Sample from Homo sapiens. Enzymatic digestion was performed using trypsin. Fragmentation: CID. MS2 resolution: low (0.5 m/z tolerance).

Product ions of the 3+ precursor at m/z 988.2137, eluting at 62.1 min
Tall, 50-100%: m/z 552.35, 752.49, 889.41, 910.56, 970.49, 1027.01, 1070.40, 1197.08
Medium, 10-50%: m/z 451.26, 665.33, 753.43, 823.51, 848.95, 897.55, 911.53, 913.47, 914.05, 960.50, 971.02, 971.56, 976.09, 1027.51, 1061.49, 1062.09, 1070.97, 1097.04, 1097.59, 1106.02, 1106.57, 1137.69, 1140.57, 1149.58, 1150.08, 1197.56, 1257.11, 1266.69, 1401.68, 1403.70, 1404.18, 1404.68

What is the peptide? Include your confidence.
[TMTpro]-C[Carbamidomethyl]K[TMTpro]PSQGLSTEENLSASITK[TMTpro] (prob. 0.99)

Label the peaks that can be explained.
y1 (451.26) | y2 (552.35) | y3 (665.33) | y4 (752.49) | y4+i (753.43) | y5 (823.51) | y13^2 or b10^2 (848.95) | b2 (897.55) | y6 (910.56) | y6+i (911.53) | b11^2 (913.47) | b12^2 (970.49) | y16-H2O^2 (976.09) | b13^2 (1027.01) | b14-H2O^2 (1061.49) | b14^2 (1070.40) | b15-H2O^2 (1097.04) | b15^2 (1106.02) | y8 (1137.69) | b16-H2O^2 (1140.57) | b16^2 (1149.58) | b17-H2O^2 (1197.08) | b18^2 (1257.11) | y9 or b6 (1266.69)

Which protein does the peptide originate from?
Transmembrane anterior posterior transformation protein 1 homolog (TAPT1, Q6NXT6), residues 487 to 505.

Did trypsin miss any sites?
Count: 0.

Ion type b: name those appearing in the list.
b2, b11, b12, b13, b14, b15, b16 and b18.